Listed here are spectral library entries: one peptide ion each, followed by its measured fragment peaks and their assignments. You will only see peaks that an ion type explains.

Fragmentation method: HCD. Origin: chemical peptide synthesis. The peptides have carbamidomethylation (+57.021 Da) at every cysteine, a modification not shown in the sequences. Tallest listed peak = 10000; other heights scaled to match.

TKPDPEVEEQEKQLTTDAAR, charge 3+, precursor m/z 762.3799
101.070  822 imm. Q
102.055  830 imm. E
175.119  2867 y1
185.092  2917 int PD-CO
199.107  2083 int PE-CO
201.123  941 int EV-CO
212.139  2064 b2-H2O
213.087  5147 int PD
227.103  6703 int PE
229.119  863 int EV
230.150  3944 b2
240.098  766 int EQ-H2O
242.148  898 int QL
258.109  1122 int EQ
317.193  6357 y3
326.171  4218 int PEV
342.129  1704 int DPE
432.218  1315 y4
439.184  2498 int PDPE
455.213  1713 int PEVE
533.269  2462 y5
538.251  1449 int PDPEV
584.251  1144 int PEVEE
634.318  4673 y6
667.297  1220 int PDPEVE
695.357  1202 y12++
712.316  1096 int PEVEEQ
747.398  5455 y7
759.873  1394 y13++
800.400  818 y14-H2O++
809.407  2284 y14++
858.433  1529 y8-NH3
865.426  1098 y15-NH3++
875.455  6459 y8
913.951  962 y16-NH3++
922.454  10000 y16++
1003.549  3962 y9
1028.498  2938 y18++
1132.594  3043 y10
1243.629  1210 y11-NH3
1260.653  2036 y11
1389.707  2641 y12
1518.741  3404 y13
1617.794  1141 y14
ID confidence: very high

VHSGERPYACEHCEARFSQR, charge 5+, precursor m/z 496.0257
110.071  10000 imm. H
112.087  498 imm. R-NH3
120.081  544 imm. F
133.043  1201 imm. C(cam)
136.076  600 imm. Y
175.119  1659 y1
209.140  1041 a2
225.098  657 int HS
237.134  2382 b2
382.712  2915 y6++
390.210  641 y3
397.522  1012 y9+++
430.204  887 int SGER
447.232  912 y7++
518.738  522 y8-NH3++
527.249  4780 y8++
537.279  1013 y4
587.263  593 y9-NH3++
595.777  3279 y9++
660.299  1422 y10++
718.316  1458 y17+++
740.313  1595 y11++
747.320  1179 y18+++
775.837  1259 y12++
857.368  470 y13++
876.430  390 y7-NH3
897.387  428 y14-NH3++
905.892  591 y14++
1036.456  403 y8-NH3
ID confidence: very high

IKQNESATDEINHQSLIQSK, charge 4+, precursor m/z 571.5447
129.102  2313 y1-H2O
217.081  773 int ES
234.145  967 y2
242.186  561 b2
307.169  1171 b5++
341.679  650 b6-H2O++
342.172  1027 b6-NH3++
350.685  961 b6++
362.203  886 y3
377.198  452 b7-H2O++
377.691  515 b7-NH3++
386.204  475 b7++
470.766  508 y8++
475.288  751 y4
500.246  557 int KQNE
504.927  1228 y13+++
527.786  1792 y9++
567.043  4314 p-H2O++++
567.293  7520 p-NH3++++
584.327  2196 y10++
613.331  820 b5
639.843  1056 y11-H2O++
648.849  3333 y11++
675.403  853 y6
682.349  530 b6-H2O
697.852  910 y12-NH3++
700.364  961 b6
706.362  8008 y12++
724.030  2332 y19+++
747.880  757 y13-H2O++
748.379  1035 y13-NH3++
756.886  10000 y13++
771.399  1525 b7
783.399  923 y14-H2O++
792.405  4180 y14++
803.460  631 y7
826.916  650 y15-H2O++
827.416  786 y15-H2O++ M+1
835.921  2053 y15++
836.422  2334 y15++ M+1
ID confidence: very high

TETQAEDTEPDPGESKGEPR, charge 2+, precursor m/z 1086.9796
203.101  634 a2
213.087  334 b2-H2O
230.113  906 int TQ
231.097  1603 b2
255.146  271 y2-NH3
272.171  2220 y2
283.139  261 int TQA-H2O
284.124  295 int PGE
301.148  403 int TQA
314.133  407 b3-H2O
316.114  239 int AED
332.142  295 b3
442.192  322 b4-H2O
458.235  412 y4
460.204  256 b4
513.225  585 b5-H2O
531.243  479 b5
673.362  911 y6
938.476  284 y9-H2O
939.446  312 y9-NH3
956.478  10000 y9
1168.558  1862 y11
1398.654  489 y13
1642.727  421 y15
ID confidence: very high

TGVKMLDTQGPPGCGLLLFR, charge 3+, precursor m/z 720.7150
101.070  964 imm. Q
120.081  3513 imm. F
127.086  2000 int GP-CO
143.117  916 int GL-CO
155.081  1904 int GP
159.076  1313 b2
171.112  986 int GL
175.119  2832 y1
199.180  2231 int LL-CO
201.123  1829 int LD-CO
227.174  1219 int LL
229.117  1593 int LD
233.164  775 int LF-CO
240.133  1097 b3-H2O
245.130  861 int ML
252.133  756 int GPP
258.145  1365 b3
261.157  922 int LF
284.195  1357 int GLL
322.185  825 y2
435.270  908 y3
516.787  3042 y9++
548.353  812 y4
565.314  3909 y10++
630.370  1136 b6
718.464  2178 y6
745.392  1886 b7
878.489  1310 y7
935.512  3416 y8
1032.562  10000 y9
1129.611  1726 y10
1186.636  1819 y11
ID confidence: very high